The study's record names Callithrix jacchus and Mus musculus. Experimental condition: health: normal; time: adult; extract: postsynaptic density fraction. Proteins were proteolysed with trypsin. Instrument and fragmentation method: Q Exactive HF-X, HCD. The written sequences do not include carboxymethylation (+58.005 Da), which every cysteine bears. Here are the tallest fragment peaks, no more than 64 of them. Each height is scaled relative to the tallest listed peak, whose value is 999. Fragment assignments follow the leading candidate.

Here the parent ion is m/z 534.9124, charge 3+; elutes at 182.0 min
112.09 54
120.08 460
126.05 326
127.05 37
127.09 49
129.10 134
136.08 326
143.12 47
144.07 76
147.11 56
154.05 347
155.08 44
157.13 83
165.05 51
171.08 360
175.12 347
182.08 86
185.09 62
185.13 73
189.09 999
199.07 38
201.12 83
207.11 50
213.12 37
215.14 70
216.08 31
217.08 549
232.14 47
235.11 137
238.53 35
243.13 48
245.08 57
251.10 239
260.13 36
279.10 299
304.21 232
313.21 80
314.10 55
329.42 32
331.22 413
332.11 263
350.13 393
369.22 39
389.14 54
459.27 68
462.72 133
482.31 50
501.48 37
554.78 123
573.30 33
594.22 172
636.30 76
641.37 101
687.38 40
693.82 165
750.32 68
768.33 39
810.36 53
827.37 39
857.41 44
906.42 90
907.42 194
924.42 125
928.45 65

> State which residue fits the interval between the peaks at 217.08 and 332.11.
That is a gap of 115.03, so it matches aspartate (D) (residue mass 115.03).

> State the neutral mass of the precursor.
Using (m/z − 1.00728) × 3, the mass is 1601.715 Da.

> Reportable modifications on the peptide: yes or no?
None to report.

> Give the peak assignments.
| m/z | ion |
|---|---|
| 175.12 | y1 |
| 331.22 | y2 |
| 827.37 | y6 |
| 924.42 | y7 |
| 462.72 | y7²⁺ |
| 554.78 | y9²⁺ |
| 636.30 | y10²⁺ |
| 693.82 | y11²⁺ |
| 217.08 | b2 |
| 332.11 | b3 |
| 313.21 | y2-H2O |
| 810.36 | y6-NH3 |
| 906.42 | y7-H2O |
| 907.42 | y7-NH3 |
| 199.07 | b2-H2O |
| 314.10 | b3-H2O |
| 189.09 | a2 |
| 157.13 | int(AL-CO) |
| 185.09 | int(PS) |
| 185.13 | int(AL) |
| 207.11 | int(YA-CO) |
| 235.11 | int(YA) |
| 245.08 | int(ED) |
| 251.10 | int(SY) |
| 279.10 | int(DY) |
| 350.13 | int(DYA) |
| 594.22 | int(PSYMD) |
| 750.32 | int(PSYMDR) |
| 112.09 | imm(R-NH3) |
| 136.08 | imm(Y) |

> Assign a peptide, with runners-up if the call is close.
SEDYALPSYMDRR (prob. 99%)

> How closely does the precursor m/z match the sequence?
Since the calculated m/z is 534.9121, the error works out to +0.6 ppm.

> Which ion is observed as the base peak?
That peak, m/z 189.09, is a2: the first 2 residues (SE), charge 1+, minus CO.

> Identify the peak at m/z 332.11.
You are looking at b3 at m/z 332.11, which corresponds to the first 3 residues (SED), charge 1+.

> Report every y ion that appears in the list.
y1, y2, y6, y7, y9, y10 and y11.